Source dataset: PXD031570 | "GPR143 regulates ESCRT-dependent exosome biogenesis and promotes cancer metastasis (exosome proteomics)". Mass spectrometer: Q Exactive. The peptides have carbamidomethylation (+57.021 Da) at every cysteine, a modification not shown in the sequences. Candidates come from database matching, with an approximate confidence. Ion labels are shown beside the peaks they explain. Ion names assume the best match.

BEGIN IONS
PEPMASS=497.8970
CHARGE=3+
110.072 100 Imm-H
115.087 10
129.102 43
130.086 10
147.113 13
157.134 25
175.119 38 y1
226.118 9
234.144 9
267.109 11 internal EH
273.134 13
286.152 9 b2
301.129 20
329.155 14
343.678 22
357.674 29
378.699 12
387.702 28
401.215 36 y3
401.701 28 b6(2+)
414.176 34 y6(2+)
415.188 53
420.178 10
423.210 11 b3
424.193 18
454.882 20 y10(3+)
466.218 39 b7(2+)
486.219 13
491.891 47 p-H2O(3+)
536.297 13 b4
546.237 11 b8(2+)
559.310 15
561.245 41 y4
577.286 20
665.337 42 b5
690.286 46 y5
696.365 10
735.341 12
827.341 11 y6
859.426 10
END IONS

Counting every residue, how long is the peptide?
Its length is 11 residues.

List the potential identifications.
#1 ERHLEHECPER (99%)